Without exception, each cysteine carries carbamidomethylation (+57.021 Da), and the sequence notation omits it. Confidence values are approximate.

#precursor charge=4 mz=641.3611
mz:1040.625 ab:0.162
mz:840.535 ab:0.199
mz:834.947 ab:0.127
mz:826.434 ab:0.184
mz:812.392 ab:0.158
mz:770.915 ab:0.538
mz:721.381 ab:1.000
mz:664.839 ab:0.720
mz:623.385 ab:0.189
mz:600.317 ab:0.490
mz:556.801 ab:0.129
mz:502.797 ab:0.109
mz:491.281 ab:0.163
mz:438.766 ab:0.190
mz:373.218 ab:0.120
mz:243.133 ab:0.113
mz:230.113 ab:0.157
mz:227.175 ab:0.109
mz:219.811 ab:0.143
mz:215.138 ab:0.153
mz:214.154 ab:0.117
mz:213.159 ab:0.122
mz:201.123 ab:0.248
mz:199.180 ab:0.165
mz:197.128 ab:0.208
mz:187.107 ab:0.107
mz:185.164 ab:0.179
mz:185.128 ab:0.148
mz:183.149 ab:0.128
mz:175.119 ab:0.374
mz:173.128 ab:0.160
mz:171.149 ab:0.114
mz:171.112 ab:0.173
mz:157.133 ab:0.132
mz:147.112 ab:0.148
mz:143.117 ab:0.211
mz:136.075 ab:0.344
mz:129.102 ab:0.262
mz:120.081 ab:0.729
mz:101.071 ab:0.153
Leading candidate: NAKPVIVATQVLESMIQNPRPTR
Match confidence: highly likely
PTMs: none
Theoretical neutral mass: 2561.4112 Da
Error: +1.6 ppm
Assignments:
175.119 y1
373.218 y3
491.281 y8^2+
556.801 y9^2+
600.317 y10^2+
664.839 y11^2+
721.381 y12^2+
770.915 y13^2+
834.947 y14^2+
623.385 b6
826.434 y14-NH3^2+
438.766 b9-H2O^2+
502.797 b10-H2O^2+
143.117 VA-CO internal
171.112 VA internal
185.164 VI-CO internal
197.128 PV internal
213.159 VI internal
215.138 LE-CO internal
230.113 TQ internal
243.133 LE internal
101.071 Q immonium

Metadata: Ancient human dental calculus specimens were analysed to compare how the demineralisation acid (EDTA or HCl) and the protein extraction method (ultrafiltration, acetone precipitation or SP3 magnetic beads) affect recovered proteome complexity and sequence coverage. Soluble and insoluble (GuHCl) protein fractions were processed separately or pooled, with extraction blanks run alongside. Sample details: organism: Homo sapiens; material: ancient dental calculus; protein fraction: insoluble (GuHCl). Proteolysis: trypsin.